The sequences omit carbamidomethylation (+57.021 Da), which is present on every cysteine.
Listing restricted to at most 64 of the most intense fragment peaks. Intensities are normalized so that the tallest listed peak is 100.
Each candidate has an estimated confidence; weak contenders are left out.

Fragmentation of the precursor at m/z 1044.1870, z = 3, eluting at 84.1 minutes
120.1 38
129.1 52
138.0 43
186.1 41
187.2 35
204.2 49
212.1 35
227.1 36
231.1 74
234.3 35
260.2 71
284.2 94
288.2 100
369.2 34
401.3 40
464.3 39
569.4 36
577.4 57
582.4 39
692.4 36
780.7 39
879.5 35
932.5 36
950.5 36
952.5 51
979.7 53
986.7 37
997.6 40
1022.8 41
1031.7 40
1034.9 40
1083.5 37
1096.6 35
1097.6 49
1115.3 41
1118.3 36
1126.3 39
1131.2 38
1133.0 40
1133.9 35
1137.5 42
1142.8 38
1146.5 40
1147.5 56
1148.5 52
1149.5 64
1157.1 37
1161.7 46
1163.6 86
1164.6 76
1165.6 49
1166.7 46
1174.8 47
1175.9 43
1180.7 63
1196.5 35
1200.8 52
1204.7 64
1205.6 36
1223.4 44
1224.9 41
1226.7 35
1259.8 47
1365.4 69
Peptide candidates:
#1 TWNPNGLLVFSHFADNLGNVEIDLTESK [probable, 90%]
Formula: C141H212N36O45
Theoretical neutral mass: 3129.5407 Da
Precursor mass error: -0.5 ppm
Cleavages seen: 12 of 27
Protein: Contactin-associated protein-like 2 (CNTNAP2, Q9UHC6)
Position in protein: 403-430
Order not fixed by the main ion series: T1-W2, P4-N5, G6-L7, V9-L17, N19-E21, T25-E26, S27-K28
Peak identities:
- 234.3: y2
- 464.3: y4
- 577.4: y5
- 692.4: y6
- 1147.5: y10
- 1204.7: y11
- 1118.3: y20++
- 1174.8: y21++
- 1259.8: y23++
- 1365.4: y25++
- 288.2: b2
- 1163.6: b21++
- 129.1: y1-H2O
- 260.2: a2
- 120.1: imm(F)
- 1205.6: y11 M+1

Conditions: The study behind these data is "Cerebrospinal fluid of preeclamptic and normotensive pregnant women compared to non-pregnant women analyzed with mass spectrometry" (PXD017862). Species sampled: Homo sapiens. The sample: material: cerebrospinal fluid; clinical group: preeclampsia. The proteins underwent trypsin digestion. The instrument was Orbitrap Fusion Lumos. Fragment masses are of low resolution, good to about 0.5 m/z.